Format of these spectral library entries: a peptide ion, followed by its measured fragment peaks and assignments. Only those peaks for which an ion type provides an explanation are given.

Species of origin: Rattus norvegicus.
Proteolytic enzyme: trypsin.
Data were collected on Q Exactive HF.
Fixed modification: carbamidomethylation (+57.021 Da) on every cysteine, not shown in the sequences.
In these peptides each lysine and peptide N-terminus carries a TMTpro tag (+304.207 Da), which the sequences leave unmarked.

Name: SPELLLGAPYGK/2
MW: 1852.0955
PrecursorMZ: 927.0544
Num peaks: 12
136.076 276 Y immonium
305.215 299 whole tag
364.254 86 a1
392.247 439 b1
451.320 708 y1
508.342 209 y2
590.348 999 a3
618.342 199 b3
731.427 116 b4
768.459 288 y4
844.511 100 b5
896.516 102 y6
Confidence in the match: confident, 99%

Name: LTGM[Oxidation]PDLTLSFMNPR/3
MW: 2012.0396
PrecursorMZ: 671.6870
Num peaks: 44
120.081 111 F immonium
175.119 62 y1
185.092 81 internal PD-CO
187.144 59 internal LT-CO
201.123 23 internal LS
207.113 24 internal SF-CO
213.087 518 internal PD
215.139 43 internal LT
235.108 24 internal SF
255.145 155 y2-NH3
272.172 142 y2
305.215 54 whole tag
326.171 81 internal PDL
369.188 71 y3-NH3
386.215 61 y3
390.305 40 a1
418.299 154 b1
427.219 37 internal PDLT
501.336 64 b2-H2O
517.255 129 y4
519.346 98 b2
548.375 23 a3
558.357 117 b3-H2O
576.368 659 b3
659.405 228 b4-CH4SO
664.324 255 y5
705.393 50 b4-H2O
723.403 999 b4
751.356 783 y6
864.439 554 y7
871.484 241 b6-CH4SO
935.483 212 b6
947.478 27 y8-H2O
965.488 568 y8
1048.568 31 b7
1060.561 34 y9-H2O
1078.572 235 y9
1085.616 44 b8-CH4SO
1131.604 69 b8-H2O
1149.614 60 b8
1175.586 26 y10-H2O
1193.599 71 y10
1272.640 50 y11-H2O
1290.652 157 y11
Confidence in the match: confident, 99%